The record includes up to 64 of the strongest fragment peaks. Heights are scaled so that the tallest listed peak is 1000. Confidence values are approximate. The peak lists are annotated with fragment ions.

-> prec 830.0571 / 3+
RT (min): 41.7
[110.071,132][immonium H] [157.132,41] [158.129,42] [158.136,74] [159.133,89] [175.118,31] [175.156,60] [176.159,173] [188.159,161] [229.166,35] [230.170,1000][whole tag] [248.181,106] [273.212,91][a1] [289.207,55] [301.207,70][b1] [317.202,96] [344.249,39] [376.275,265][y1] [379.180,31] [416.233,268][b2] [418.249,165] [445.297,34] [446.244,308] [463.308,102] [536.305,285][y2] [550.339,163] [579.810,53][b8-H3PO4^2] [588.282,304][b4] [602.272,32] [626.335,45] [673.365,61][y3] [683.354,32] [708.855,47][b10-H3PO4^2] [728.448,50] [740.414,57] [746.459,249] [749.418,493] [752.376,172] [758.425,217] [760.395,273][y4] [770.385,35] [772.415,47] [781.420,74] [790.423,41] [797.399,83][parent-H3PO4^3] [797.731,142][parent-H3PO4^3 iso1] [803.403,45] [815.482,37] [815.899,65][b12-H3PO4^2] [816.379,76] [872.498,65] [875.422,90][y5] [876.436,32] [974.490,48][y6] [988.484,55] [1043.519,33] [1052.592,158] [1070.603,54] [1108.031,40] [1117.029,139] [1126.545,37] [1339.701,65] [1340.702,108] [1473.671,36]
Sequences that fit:
  [TMT6plex]-ADGDSK[TMT6plex]GS[Phospho]EEVDSHC[Carbamidomethyl]K[TMT6plex]: 50%
  [TMT6plex]-ADGDS[Phospho]K[TMT6plex]GSEEVDSHC[Carbamidomethyl]K[TMT6plex]: 45%
Same sequence; the site is what is uncertain.
Measured neutral mass: 2487.149 Da

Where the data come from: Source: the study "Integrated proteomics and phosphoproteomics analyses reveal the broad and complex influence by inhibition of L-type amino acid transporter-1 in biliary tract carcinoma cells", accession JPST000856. The sample comes from Homo sapiens. Experimental condition: strain: KKU-100; material: biliary tract cancer cells; extract: IMAC phosphopeptide enrichment. Protease used: trypsin. The experiment used Q Exactive as its mass spectrometer.